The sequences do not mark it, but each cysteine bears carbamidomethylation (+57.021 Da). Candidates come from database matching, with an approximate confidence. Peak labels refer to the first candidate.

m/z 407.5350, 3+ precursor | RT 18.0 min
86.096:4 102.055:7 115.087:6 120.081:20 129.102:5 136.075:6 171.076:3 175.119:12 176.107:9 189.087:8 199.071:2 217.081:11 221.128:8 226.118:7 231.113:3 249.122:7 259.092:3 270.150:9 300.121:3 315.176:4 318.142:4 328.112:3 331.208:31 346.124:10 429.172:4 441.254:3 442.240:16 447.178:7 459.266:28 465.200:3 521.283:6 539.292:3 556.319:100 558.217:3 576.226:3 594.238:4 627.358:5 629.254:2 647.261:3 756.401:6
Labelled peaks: y5 = 556.319, y3 = 331.208, y4 = 459.266, immonium F = 120.081, y4-NH3 = 442.240, y1 = 175.119, int SE = 217.081, int SEE = 346.124, y5-NH3^2 = 270.150, int TS = 189.087, a2 = 221.128, immonium E = 102.055, int PQ = 226.118, b2 = 249.122, y7 = 756.401, y6 = 627.358, b3-H2O = 318.142, b5 = 594.238, y5-NH3 = 539.292, b4 = 465.200, b5-H2O = 576.226, y4-H2O = 441.254, int TS-H2O = 171.076, b2-H2O = 231.113, int SEE-H2O = 328.112, b6-H2O = 647.261, int EE = 259.092, int SE-H2O = 199.071
Proposed peptide: FTSEEAPQGVR
Probability: 99%
Elemental formula: C52H81N15O19
Theoretical neutral mass: 1219.5833 Da
Mass error: -0.1 ppm
Explained intensity: 85%
Backbone bonds with an ion: 7 of 10
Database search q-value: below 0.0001
Species: Sordaria macrospora
Neutral mass: 1219.583 Da
Residues whose order the peaks leave open: F1-T2, S3-E4, G9-V10

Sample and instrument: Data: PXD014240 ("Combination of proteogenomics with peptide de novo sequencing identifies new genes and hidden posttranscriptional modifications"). The sample analysed here came from Sordaria macrospora. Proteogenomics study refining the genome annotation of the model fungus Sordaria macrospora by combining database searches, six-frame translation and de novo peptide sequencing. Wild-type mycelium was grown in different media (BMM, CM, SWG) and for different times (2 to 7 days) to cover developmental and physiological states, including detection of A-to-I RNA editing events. The sample: strain: R19027 (wild type); genotype: wild type; genome: PRJNA391581; material: mycelium; time: 7 days; medium: BMM liquid medium; method: trypsin digestion, pH 8. Protein digestion was performed with trypsin.